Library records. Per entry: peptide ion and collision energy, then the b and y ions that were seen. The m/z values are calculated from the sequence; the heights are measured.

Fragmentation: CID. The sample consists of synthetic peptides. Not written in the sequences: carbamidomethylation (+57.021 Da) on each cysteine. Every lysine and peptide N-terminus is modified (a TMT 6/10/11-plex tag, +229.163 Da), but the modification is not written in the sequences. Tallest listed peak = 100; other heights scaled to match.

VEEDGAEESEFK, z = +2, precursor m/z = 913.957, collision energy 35
329.239 = 10 b1
376.276 = 13 y1
458.281 = 17 b2
523.344 = 22 y2
587.324 = 17 b3
652.387 = 6 y3
702.351 = 100 b4
739.419 = 28 y4
759.372 = 10 b5
830.409 = 15 b6
868.461 = 23 y5
959.452 = 17 b7
997.504 = 13 y6
1068.541 = 6 y7
1088.495 = 18 b8
1125.562 = 88 y8
1175.526 = 5 b9
1240.589 = 14 y9
1304.569 = 17 b10
1369.632 = 11 y10
1451.638 = 9 b11
1498.675 = 13 y11

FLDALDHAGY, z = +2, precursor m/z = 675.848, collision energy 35
310.140 = 1 y3
377.239 = 2 b1
447.199 = 8 y4
490.323 = 2 b2
521.282 = 100 b7(2+)
556.801 = 83 b8(2+)
562.226 = 4 y5
585.311 = 63 b9(2+)
605.350 = 31 b3
746.347 = 12 y7
789.471 = 13 b5
904.498 = 55 b6
1041.557 = 6 b7

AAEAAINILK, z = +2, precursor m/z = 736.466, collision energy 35
301.207 = 24 b1
372.244 = 24 b2
376.276 = 65 y1
489.360 = 69 y2
501.287 = 72 b3
572.324 = 56 b4
602.444 = 28 y3
643.361 = 100 b5
716.487 = 82 y4
756.445 = 56 b6
829.571 = 50 y5
870.488 = 54 b7
900.608 = 46 y6
971.645 = 63 y7
983.572 = 56 b8
1096.656 = 39 b9
1100.688 = 25 y8
1171.725 = 31 y9

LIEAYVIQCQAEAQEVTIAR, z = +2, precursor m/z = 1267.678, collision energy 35
456.338 = 14 b2
460.288 = 9 y4
559.356 = 10 y5
585.381 = 40 b3
656.418 = 35 b4
688.399 = 10 y6
752.365 = 1 y13(2+)
816.457 = 11 y7
819.481 = 66 b5
887.495 = 35 y8
918.550 = 100 b6
1016.537 = 24 y9
1031.634 = 61 b7
1087.574 = 23 y10
1159.692 = 26 b8
1215.633 = 19 y11
1319.723 = 9 b9
1375.663 = 48 y12
1447.782 = 13 b10
1503.722 = 55 y13
1518.819 = 16 b11
1616.806 = 69 y14
1647.861 = 18 b12
1715.875 = 33 y15
1718.898 = 11 b13
1846.957 = 5 b14
1878.938 = 17 y16
1949.975 = 15 y17
1976.000 = 3 b15

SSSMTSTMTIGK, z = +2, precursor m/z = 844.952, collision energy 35
317.202 = 17 b1
376.276 = 29 y1
404.234 = 14 b2
433.297 = 100 y2
491.266 = 32 b3
546.381 = 38 y3
622.307 = 42 b4
643.338 = 2 y10(2+)
647.429 = 68 y4
723.354 = 46 b5
778.469 = 51 y5
810.386 = 32 b6
879.517 = 43 y6
911.434 = 41 b7
966.549 = 57 y7
1042.475 = 43 b8
1067.597 = 60 y8
1143.522 = 53 b9
1198.637 = 25 y9
1256.606 = 28 b10
1285.669 = 20 y10
1313.628 = 24 b11
1372.701 = 25 y11